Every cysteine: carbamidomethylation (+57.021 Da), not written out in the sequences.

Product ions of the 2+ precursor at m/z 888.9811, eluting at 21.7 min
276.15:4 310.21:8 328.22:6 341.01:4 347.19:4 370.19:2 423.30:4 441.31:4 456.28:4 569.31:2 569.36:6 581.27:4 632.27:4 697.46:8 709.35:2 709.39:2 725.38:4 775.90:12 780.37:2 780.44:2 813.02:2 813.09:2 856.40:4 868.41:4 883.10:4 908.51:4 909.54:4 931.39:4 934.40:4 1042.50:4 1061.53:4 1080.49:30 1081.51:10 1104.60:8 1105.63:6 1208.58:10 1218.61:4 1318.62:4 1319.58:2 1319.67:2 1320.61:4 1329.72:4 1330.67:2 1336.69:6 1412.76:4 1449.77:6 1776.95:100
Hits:
#1 LLTIQKPDCFITAEK, confident
Chemical formula: C80H133N19O24S
Calculated monoisotopic mass: 1775.9492 Da
Bond coverage: 9 of 14
Assigned peaks: 276.15 y2+; 310.21 b3-H2O+; 328.22 b3+; 347.19 y3+; 423.30 b4-H2O+; 441.31 b4+; 456.28 internal-LTIQ; 569.36 b5+; 697.46 b6+; 725.38 y12++; 775.90 y13++; 868.41 y7+; 909.54 b8+; 1080.49 y9+; 1208.58 y10+; 1318.62 y11-H2O+; 1329.72 b11+; 1412.76 b12-H2O+; 1776.95 parent+

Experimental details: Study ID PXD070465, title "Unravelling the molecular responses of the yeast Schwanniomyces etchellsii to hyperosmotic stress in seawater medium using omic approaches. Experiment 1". The sample: organism: Schwanniomyces etchellsii; strain: CECT 11406; material: yeast cells. The enzyme used for digestion was trypsin. Instrument: TripleTOF 6600+.